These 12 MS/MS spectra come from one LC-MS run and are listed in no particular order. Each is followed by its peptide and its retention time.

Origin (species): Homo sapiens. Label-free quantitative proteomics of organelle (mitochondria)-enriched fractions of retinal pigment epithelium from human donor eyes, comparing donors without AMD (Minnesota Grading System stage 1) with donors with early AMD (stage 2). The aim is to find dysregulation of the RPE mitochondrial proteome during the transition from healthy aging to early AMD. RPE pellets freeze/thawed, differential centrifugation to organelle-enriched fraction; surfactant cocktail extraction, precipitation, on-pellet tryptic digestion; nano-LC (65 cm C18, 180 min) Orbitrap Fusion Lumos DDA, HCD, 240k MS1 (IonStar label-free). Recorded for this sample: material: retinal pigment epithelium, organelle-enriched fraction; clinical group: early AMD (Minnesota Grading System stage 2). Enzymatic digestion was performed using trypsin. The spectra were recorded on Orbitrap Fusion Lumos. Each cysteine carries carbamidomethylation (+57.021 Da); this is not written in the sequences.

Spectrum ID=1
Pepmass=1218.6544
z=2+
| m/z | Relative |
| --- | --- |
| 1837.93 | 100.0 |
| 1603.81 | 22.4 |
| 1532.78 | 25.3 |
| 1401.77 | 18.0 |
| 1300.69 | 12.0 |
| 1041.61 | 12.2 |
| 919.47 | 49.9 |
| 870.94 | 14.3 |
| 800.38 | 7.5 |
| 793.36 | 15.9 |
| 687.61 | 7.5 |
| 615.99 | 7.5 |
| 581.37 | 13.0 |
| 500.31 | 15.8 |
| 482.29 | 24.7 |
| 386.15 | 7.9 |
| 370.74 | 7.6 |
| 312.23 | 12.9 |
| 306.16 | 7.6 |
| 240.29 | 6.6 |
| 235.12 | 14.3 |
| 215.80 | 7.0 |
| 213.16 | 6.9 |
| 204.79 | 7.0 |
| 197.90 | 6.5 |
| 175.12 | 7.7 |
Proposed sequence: VLVTSVPHAMTGSDVLQWIVQR - confident
Matched peaks: 175.12 [y1 +R], 1041.61 [y8], 1300.69 [y11 +GSD], 1401.77 [y12 +T], 1532.78 [y13 +M], 1603.81 [y14 +A], 870.94 [y15²⁺ +H], 1837.93 [y16 +P], 919.47 [y16²⁺], 213.16 [b2 +VL], 312.23 [b3 +V], 500.31 [b5 +TS], 482.29 [b5-H2O], 581.37 [b6-H2O], 235.12 [int. PH], 306.16 [int. PHA]
tR = 137.5 min

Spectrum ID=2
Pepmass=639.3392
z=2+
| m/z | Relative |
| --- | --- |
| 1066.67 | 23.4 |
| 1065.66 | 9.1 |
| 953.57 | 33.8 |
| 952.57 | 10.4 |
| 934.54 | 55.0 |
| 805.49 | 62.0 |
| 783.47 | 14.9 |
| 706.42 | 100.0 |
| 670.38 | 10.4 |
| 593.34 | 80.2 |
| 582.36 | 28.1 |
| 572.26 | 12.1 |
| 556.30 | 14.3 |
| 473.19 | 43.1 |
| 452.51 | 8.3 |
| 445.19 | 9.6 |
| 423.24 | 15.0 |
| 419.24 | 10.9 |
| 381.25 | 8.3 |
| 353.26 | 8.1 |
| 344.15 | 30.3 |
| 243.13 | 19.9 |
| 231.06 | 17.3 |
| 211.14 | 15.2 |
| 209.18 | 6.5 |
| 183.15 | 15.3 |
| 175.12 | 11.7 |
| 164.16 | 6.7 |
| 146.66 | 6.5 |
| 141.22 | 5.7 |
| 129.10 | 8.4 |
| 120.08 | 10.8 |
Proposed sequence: DDLEVIGLTFR - confident
Matched peaks: 175.12 [y1 +R], 423.24 [y3 +TF], 593.34 [y5 +GL], 706.42 [y6 +I], 805.49 [y7 +V], 934.54 [y8 +E], 231.06 [b2 +DD], 344.15 [b3 +L], 473.19 [b4 +E], 572.26 [b5 +V], 243.13 [int. LE], 120.08 [imm F]
Likely co-fragmented peptide: LPLGLLLHPFR [z=2] - 211.14 [b2], 381.25 [b4], 419.24 [y3], 556.30 [y4], 952.57 [y8], 1065.66 [y9]
tR = 123.8 min

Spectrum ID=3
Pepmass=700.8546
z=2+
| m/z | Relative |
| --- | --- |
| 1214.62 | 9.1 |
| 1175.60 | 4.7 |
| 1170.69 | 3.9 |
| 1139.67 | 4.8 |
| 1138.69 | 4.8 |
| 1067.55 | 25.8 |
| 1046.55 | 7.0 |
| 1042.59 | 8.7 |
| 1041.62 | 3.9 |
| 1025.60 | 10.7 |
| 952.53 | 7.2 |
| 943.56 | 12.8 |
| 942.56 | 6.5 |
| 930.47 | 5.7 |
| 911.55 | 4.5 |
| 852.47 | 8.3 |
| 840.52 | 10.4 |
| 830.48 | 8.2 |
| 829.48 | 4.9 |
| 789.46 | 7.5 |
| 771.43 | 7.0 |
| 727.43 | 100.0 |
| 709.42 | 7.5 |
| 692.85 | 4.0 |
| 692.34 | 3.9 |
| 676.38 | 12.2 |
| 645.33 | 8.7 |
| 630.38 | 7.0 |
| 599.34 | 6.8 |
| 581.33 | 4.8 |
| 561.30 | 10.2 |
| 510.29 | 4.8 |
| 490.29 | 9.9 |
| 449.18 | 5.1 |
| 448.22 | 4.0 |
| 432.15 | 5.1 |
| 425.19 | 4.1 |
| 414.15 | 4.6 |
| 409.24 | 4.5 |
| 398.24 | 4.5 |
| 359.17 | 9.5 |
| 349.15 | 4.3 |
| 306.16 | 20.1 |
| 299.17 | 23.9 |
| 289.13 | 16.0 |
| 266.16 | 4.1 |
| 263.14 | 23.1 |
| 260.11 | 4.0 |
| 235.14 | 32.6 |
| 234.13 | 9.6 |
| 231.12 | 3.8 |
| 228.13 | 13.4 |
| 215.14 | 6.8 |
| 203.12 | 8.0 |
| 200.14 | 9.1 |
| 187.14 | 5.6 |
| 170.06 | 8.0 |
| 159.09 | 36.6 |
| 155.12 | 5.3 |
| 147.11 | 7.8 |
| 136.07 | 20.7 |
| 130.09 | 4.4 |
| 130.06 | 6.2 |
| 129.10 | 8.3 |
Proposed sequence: WFDYLWTNKK - confident
Matched peaks: 147.11 [y1 +K], 490.29 [y4 +TNK], 676.38 [y5 +W], 789.46 [y6 +L], 952.53 [y7 +Y], 1067.55 [y8 +D], 1214.62 [y9 +F], 449.18 [b3 +WFD], 129.10 [y1-H2O], 130.09 [y1-NH3], 306.16 [a2], 692.34 [precursor-NH3²⁺], 136.07 [imm Y], 159.09 [imm W], 692.85 [precursor-NH3²⁺ M+1]
Likely co-fragmented peptide: YVINAIPPTLTAK [z=2] - 263.14 [b2], 561.30 [b5], 630.38 [y6], 727.43 [y7], 771.43 [b7], 840.52 [y8], 911.55 [y9], 1025.60 [y10], 1138.69 [y11]
tR = 90.4 min

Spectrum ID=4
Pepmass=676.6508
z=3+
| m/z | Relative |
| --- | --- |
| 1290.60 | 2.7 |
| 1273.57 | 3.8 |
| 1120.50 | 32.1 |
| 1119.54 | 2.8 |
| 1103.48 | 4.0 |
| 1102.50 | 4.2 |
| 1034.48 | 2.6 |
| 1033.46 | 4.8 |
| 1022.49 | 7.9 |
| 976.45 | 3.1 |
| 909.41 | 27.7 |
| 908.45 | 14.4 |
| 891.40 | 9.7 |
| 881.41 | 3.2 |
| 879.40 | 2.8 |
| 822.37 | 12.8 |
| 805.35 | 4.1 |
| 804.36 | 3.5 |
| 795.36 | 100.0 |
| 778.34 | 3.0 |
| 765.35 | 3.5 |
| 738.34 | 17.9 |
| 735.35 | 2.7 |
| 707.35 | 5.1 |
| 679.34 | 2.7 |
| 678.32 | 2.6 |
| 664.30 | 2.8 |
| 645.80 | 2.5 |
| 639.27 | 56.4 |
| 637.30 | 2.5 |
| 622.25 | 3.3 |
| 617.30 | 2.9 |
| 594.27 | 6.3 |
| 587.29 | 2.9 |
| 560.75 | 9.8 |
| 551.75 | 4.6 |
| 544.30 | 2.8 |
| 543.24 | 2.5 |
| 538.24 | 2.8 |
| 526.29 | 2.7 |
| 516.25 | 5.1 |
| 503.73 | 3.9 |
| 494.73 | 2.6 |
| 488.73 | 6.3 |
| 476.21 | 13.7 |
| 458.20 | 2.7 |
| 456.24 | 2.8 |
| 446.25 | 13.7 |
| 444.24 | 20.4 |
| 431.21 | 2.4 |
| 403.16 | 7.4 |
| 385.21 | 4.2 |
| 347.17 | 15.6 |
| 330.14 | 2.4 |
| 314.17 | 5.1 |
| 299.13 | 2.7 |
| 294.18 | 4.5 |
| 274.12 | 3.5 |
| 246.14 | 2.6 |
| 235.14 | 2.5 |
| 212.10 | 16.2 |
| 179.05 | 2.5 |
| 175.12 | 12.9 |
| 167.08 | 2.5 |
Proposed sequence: SGPSQHLDSPNIGVYEGDR - confident
Matched peaks: 175.12 [y1 +R], 347.17 [y3 +GD], 476.21 [y4 +E], 639.27 [y5 +Y], 738.34 [y6 +V], 795.36 [y7 +G], 908.45 [y8 +I], 1022.49 [y9 +N], 1119.54 [y10 +P], 594.27 [b6], 707.35 [b7 +L], 822.37 [b8 +D], 909.41 [b9 +S], 503.73 [b10²⁺ +P], 1120.50 [b11 +N], 560.75 [b11²⁺], 617.30 [b12²⁺ +I], 1290.60 [b13 +G], 645.80 [b13²⁺], 330.14 [y3-NH3], 458.20 [y4-H2O], 622.25 [y5-NH3], 804.36 [b8-H2O], 805.35 [b8-NH3], 891.40 [b9-H2O], 494.73 [b10-H2O²⁺], 1102.50 [b11-H2O], 1103.48 [b11-NH3], 551.75 [b11-H2O²⁺], 1273.57 [b13-NH3], 637.30 [b13-NH3²⁺], 881.41 [a9], 212.10 [int. PN], 299.13 [int. SPN], 678.32 [int. PSQHLD]
tR = 47.9 min

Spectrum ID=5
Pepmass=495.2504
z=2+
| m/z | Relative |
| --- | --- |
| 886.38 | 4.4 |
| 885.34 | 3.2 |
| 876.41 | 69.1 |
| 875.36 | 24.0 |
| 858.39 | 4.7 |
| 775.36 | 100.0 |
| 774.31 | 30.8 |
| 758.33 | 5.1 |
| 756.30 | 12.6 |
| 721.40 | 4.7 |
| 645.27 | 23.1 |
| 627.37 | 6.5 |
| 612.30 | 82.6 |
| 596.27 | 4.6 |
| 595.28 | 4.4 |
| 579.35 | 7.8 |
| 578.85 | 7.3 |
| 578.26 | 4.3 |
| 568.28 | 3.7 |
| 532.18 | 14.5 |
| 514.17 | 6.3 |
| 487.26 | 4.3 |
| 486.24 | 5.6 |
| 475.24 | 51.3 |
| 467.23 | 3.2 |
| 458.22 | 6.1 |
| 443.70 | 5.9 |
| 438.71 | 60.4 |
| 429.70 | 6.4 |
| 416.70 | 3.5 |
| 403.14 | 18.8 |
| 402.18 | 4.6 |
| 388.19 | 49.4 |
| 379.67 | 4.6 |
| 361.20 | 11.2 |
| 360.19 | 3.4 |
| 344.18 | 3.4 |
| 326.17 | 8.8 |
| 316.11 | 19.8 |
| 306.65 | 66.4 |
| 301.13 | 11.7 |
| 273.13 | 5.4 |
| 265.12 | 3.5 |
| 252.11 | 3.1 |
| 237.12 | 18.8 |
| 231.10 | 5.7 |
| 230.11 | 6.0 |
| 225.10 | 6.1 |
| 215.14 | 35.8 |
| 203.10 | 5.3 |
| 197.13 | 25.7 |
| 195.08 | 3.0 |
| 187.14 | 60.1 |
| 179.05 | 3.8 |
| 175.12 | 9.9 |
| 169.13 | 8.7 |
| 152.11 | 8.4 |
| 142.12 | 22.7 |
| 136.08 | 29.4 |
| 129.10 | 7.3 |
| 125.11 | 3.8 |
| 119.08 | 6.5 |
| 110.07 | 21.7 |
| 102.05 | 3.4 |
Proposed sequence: ITYHNWR - confident
Matched peaks: 175.12 [y1 +R], 361.20 [y2 +W], 475.24 [y3 +N], 612.30 [y4 +H], 306.65 [y4²⁺], 775.36 [y5 +Y], 388.19 [y5²⁺], 876.41 [y6 +T], 438.71 [y6²⁺], 215.14 [b2 +IT], 458.22 [y3-NH3], 595.28 [y4-NH3], 379.67 [y5-NH3²⁺], 429.70 [y6-H2O²⁺], 197.13 [b2-H2O], 360.19 [b3-H2O], 187.14 [a2], 486.24 [precursor-H2O²⁺], 237.12 [int. TY-CO], 252.11 [int. HN], 265.12 [int. TY], 273.13 [int. YH-CO], 301.13 [int. YH], 402.18 [int. TYH], 110.07 [imm H], 136.08 [imm Y]
Likely co-fragmented peptide: LTELESHC [z=2] - 179.05 [y1], 316.11 [y2], 344.18 [b3], 403.14 [y3], 532.18 [y4], 645.27 [y5], 774.31 [y6], 875.36 [y7]
tR = 27.3 min

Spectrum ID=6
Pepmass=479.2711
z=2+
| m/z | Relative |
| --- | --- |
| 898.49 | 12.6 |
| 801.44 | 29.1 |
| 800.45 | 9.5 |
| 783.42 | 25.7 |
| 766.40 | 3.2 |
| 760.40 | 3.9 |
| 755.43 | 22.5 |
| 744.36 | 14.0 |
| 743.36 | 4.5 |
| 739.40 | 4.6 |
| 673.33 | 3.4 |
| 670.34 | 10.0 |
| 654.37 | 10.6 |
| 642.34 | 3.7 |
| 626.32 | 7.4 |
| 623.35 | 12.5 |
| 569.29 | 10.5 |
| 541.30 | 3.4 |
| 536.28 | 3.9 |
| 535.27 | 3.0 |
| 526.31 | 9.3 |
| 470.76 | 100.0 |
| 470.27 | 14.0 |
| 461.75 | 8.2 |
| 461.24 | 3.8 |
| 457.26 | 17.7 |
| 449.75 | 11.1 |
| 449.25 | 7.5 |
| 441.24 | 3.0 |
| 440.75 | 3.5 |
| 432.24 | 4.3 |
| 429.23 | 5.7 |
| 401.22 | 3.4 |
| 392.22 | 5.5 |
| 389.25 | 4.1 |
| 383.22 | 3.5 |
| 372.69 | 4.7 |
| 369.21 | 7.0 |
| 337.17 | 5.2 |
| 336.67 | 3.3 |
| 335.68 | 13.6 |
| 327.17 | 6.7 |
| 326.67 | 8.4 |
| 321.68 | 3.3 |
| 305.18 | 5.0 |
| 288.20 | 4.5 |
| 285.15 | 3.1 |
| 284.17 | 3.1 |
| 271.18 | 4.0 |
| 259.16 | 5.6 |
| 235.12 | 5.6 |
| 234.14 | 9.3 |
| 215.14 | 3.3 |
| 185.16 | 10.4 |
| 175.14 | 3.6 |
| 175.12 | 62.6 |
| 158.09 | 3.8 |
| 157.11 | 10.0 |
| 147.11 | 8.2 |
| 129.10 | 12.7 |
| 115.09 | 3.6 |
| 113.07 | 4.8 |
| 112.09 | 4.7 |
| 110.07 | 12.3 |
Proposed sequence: RFQHTIR - confident
Matched peaks: 175.12 [y1 +R], 288.20 [y2 +I], 389.25 [y3 +T], 526.31 [y4 +H], 654.37 [y5 +Q], 801.44 [y6 +F], 401.22 [y6²⁺], 432.24 [b3 +RFQ], 569.29 [b4 +H], 285.15 [b4²⁺], 670.34 [b5 +T], 335.68 [b5²⁺], 783.42 [b6 +I], 392.22 [b6²⁺], 157.11 [y1-H2O], 158.09 [y1-NH3], 271.18 [y2-NH3], 326.67 [b5-H2O²⁺], 327.17 [b5-NH3²⁺], 766.40 [b6-NH3], 383.22 [b6-H2O²⁺], 541.30 [a4], 642.34 [a5], 755.43 [a6], 470.27 [precursor-H2O²⁺], 470.76 [precursor-NH3²⁺], 215.14 [int. TI], 110.07 [imm H], 112.09 [imm R-NH3]
tR = 22.9 min

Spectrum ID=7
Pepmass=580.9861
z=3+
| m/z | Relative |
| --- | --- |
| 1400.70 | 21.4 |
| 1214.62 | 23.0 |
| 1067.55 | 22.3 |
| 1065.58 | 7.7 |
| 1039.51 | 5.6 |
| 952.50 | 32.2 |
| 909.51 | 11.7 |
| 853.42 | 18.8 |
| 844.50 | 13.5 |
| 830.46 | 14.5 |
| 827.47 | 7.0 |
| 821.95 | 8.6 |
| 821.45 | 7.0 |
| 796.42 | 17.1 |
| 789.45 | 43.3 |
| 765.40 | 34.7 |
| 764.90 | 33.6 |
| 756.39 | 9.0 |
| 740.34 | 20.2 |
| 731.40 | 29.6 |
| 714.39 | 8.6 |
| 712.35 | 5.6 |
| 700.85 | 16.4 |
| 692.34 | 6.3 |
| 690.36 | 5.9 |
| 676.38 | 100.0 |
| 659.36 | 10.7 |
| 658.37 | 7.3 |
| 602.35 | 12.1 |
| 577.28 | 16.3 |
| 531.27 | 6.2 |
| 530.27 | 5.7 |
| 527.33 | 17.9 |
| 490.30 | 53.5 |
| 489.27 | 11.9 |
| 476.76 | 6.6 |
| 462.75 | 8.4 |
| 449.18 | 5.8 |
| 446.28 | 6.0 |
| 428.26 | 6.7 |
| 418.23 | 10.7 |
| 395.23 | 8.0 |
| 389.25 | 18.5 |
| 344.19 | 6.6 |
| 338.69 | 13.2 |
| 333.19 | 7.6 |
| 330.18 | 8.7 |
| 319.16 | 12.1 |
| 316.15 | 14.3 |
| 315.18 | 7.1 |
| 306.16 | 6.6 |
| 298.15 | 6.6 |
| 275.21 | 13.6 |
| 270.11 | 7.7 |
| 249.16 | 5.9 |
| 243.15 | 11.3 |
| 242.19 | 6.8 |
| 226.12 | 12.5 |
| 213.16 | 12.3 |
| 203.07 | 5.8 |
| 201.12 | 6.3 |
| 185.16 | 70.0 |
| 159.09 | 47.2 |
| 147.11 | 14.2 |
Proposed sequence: VIKWFDYLWTNKK - confident
Matched peaks: 147.11 [y1 +K], 275.21 [y2 +K], 389.25 [y3 +N], 490.30 [y4 +T], 676.38 [y5 +W], 338.69 [y5²⁺], 395.23 [y6²⁺ +L], 476.76 [y7²⁺ +Y], 1067.55 [y8 +D], 1214.62 [y9 +F], 1400.70 [y10 +W], 700.85 [y10²⁺], 764.90 [y11²⁺ +K], 821.45 [y12²⁺ +I], 213.16 [b2 +VI], 527.33 [b4 +KW], 952.50 [b7 +FDY], 1065.58 [b8 +L], 658.37 [y5-H2O], 659.36 [y5-NH3], 330.18 [y5-NH3²⁺], 692.34 [y10-NH3²⁺], 756.39 [y11-NH3²⁺], 185.16 [a2], 242.19 [int. IK], 243.15 [int. NK], 315.18 [int. KW], 344.19 [int. TNK], 449.18 [int. WFD], 530.27 [int. WTNK], 577.28 [int. KWFD], 159.09 [imm W], 765.40 [y11²⁺ M+1], 821.95 [y12²⁺ M+1]
tR = 100.3 min

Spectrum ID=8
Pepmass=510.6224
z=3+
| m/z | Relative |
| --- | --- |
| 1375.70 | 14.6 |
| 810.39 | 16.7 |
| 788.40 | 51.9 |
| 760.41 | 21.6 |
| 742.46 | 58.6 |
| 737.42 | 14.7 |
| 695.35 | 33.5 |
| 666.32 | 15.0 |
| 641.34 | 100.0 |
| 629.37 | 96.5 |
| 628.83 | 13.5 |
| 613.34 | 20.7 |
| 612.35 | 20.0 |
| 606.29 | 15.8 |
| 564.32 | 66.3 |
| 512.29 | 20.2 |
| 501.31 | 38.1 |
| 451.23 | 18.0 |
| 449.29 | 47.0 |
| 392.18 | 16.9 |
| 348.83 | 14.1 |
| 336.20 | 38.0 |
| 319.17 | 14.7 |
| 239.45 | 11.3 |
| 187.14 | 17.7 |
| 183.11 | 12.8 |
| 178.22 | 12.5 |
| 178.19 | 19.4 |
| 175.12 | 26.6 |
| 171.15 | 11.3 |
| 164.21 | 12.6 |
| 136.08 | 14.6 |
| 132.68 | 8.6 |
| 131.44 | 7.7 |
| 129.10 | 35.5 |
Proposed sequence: RAGLNEFIQNLVR - confident
Matched peaks: 175.12 [y1 +R], 501.31 [y4 +NLV], 629.37 [y5 +Q], 742.46 [y6 +I], 512.29 [b5], 641.34 [b6 +E], 788.40 [b7 +F], 628.83 [b11²⁺], 612.35 [y5-NH3], 613.34 [a6], 760.41 [a7]
tR = 101.6 min

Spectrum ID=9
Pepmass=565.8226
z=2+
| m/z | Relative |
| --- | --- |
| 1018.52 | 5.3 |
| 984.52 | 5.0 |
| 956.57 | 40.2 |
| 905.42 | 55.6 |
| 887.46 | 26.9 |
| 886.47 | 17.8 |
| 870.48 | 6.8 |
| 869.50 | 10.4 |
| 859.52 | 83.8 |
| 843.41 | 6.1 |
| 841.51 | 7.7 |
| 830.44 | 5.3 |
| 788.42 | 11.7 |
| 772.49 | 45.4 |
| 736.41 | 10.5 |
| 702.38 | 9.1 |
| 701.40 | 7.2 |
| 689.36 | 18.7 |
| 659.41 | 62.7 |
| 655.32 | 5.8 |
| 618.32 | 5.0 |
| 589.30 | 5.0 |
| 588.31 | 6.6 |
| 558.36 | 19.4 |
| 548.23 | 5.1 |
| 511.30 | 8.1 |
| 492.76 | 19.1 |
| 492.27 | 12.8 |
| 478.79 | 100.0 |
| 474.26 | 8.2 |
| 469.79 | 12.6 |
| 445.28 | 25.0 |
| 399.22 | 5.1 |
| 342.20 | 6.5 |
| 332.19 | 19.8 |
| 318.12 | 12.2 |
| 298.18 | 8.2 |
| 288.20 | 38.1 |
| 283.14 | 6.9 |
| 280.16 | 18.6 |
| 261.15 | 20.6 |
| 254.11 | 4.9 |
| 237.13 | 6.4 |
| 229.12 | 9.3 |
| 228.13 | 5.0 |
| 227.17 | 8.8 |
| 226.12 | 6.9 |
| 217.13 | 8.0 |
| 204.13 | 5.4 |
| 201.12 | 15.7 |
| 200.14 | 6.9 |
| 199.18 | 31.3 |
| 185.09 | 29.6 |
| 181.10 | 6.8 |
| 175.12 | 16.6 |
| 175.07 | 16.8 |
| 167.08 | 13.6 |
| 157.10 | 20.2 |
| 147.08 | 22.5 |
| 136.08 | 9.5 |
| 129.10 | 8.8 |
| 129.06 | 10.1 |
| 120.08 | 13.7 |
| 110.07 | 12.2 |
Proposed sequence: SSPSLTILAGGK - confident
Matched peaks: 204.13 [y2 +GK], 261.15 [y3 +G], 332.19 [y4 +A], 445.28 [y5 +L], 558.36 [y6 +I], 659.41 [y7 +T], 772.49 [y8 +L], 859.52 [y9 +S], 956.57 [y10 +P], 478.79 [y10²⁺], 175.07 [b2 +SS], 129.10 [y1-H2O], 841.51 [y9-H2O], 469.79 [y10-H2O²⁺], 254.11 [b3-H2O], 147.08 [a2], 129.06 [int. AG], 157.10 [int. SP-CO], 167.08 [int. SP-H2O], 185.09 [int. SP], 199.18 [int. IL-CO], 201.12 [int. SL], 227.17 [int. IL], 280.16 [int. PSL-H2O], 298.18 [int. PSL], 399.22 [int. PSLT]
tR = 65.6 min

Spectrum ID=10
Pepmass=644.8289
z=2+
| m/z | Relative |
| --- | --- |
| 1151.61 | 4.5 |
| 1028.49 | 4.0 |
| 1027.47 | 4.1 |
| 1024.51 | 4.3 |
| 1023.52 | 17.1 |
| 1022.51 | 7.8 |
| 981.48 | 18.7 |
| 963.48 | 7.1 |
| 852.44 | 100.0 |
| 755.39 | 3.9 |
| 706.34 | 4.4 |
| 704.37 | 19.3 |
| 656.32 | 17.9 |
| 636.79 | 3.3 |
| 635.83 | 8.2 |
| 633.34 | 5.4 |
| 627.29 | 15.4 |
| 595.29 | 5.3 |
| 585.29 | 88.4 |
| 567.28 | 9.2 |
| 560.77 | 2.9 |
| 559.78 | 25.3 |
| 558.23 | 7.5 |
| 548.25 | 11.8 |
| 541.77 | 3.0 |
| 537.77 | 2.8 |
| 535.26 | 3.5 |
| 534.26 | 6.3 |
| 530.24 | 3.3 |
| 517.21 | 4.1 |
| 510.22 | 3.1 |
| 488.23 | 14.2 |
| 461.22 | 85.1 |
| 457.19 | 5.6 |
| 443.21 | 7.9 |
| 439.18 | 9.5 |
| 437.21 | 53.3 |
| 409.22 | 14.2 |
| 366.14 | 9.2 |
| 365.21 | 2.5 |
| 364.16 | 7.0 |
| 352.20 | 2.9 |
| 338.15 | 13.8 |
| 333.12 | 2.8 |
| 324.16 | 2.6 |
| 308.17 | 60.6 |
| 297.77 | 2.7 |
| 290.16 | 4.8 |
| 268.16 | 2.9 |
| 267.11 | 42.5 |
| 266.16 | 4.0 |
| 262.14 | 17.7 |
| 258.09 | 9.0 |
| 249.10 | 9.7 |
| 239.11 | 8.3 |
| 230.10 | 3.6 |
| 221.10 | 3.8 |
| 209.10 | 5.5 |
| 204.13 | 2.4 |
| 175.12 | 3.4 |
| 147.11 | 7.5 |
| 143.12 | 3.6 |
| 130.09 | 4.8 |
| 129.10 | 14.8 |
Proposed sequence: VAHEPVAPPEDK - confident
Matched peaks: 147.11 [y1 +K], 488.23 [y4 +PED], 585.29 [y5 +P], 656.32 [y6 +A], 755.39 [y7 +V], 852.44 [y8 +P], 981.48 [y9 +E], 559.78 [y10²⁺ +H], 595.29 [y11²⁺ +A], 308.17 [b3 +VAH], 437.21 [b4 +E], 534.26 [b5 +P], 633.34 [b6 +V], 704.37 [b7 +A], 129.10 [y1-H2O], 130.09 [y1-NH3], 567.28 [y5-H2O], 963.48 [y9-H2O], 290.16 [b3-H2O], 143.12 [a2], 409.22 [a4], 635.83 [precursor-H2O²⁺], 209.10 [int. AH], 239.11 [int. HE-CO], 249.10 [int. HE-H2O], 267.11 [int. HE], 268.16 [int. PVA], 324.16 [int. PPE], 338.15 [int. AHE], 365.21 [int. PVAP], 439.18 [int. PPED]
tR = 24.3 min

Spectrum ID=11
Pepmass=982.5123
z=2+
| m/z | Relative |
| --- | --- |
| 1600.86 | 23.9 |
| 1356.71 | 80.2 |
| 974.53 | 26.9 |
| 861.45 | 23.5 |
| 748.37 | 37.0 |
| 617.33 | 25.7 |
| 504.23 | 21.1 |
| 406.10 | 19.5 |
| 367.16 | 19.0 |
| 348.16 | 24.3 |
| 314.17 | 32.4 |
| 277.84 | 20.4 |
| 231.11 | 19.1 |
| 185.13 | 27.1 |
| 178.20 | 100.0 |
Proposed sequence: IAEFFPDAVLIMLDNQK - confident
Matched peaks: 504.23 [y4], 617.33 [y5 +L], 748.37 [y6 +M], 861.45 [y7 +I], 974.53 [y8 +L], 1356.71 [y12], 185.13 [b2 +IA], 314.17 [b3 +E], 348.16 [int. AEF]
tR = 143.6 min

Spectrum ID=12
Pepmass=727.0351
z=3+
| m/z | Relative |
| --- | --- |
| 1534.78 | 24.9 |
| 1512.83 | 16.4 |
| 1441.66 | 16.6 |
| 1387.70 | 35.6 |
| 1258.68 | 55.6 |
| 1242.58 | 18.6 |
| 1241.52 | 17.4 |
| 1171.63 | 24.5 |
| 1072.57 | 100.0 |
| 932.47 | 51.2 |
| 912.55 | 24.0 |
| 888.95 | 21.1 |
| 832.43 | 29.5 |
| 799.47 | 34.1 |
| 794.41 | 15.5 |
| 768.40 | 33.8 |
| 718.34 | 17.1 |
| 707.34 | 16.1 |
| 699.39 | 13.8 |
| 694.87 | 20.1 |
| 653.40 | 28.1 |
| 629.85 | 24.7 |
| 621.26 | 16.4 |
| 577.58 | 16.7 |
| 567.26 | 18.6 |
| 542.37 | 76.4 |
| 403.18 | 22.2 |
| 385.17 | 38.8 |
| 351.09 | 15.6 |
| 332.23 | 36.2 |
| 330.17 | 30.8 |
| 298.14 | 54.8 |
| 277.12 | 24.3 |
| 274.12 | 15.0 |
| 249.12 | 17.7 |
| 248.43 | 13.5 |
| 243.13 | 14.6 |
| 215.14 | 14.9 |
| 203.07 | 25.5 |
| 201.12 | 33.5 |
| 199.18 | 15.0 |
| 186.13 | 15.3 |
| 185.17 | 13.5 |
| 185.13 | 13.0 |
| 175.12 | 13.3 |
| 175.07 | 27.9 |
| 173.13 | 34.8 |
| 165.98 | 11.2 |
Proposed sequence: DSLSLEFESVCLEQPIGKK - confident
Matched peaks: 332.23 [y3 +GKK], 542.37 [y5 +PI], 799.47 [y7 +EQ], 912.55 [y8 +L], 1072.57 [y9 +C], 1171.63 [y10 +V], 1258.68 [y11 +S], 629.85 [y11²⁺], 1387.70 [y12 +E], 1534.78 [y13 +F], 832.43 [y14²⁺ +E], 888.95 [y15²⁺ +L], 932.47 [y16²⁺ +S], 203.07 [b2 +DS], 403.18 [b4 +LS], 653.40 [y6-NH3], 298.14 [b3-H2O], 385.17 [b4-H2O], 175.07 [a2], 173.13 [int. SL-CO], 201.12 [int. SL], 215.14 [int. LE-CO], 243.13 [int. LE], 249.12 [int. EF-CO], 277.12 [int. EF], 330.17 [int. SLE]
tR = 106.1 min